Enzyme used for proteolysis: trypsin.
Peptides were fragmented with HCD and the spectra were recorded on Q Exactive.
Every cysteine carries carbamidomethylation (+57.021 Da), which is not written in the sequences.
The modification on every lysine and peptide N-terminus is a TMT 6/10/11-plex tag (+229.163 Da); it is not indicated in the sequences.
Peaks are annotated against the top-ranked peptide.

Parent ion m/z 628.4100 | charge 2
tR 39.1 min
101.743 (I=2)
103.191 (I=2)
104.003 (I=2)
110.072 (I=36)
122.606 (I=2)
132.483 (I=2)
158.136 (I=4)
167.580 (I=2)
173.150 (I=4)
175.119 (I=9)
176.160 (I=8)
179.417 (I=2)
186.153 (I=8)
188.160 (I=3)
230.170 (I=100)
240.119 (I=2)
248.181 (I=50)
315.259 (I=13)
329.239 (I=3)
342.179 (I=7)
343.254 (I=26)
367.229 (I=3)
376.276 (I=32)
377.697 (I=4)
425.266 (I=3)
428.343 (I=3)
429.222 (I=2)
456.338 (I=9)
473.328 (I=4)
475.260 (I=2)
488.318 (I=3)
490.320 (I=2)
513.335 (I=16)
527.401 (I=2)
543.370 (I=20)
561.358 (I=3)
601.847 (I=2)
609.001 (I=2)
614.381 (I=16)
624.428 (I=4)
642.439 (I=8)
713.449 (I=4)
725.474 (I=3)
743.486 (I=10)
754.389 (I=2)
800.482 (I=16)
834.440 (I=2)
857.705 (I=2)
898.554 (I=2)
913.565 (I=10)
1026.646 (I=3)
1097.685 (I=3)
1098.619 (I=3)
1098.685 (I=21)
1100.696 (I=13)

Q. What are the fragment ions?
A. 376.276 = y1 +K, 513.335 = y2 +H, 614.381 = y3 +T, 713.449 = y4 +V, 800.482 = y5 +S, 913.565 = y6 +L, 343.254 = b1 +L, 456.338 = b2 +L, 543.370 = b3 +S, 642.439 = b4 +V, 743.486 = b5 +T, 624.428 = b4-H2O, 725.474 = b5-H2O, 315.259 = a1, 428.343 = a2, 110.072 = Imm-H, 230.170 = intact tag

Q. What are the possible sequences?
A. LLSVTHK [99%]

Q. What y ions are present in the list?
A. y1, y2, y3, y4, y5 and y6.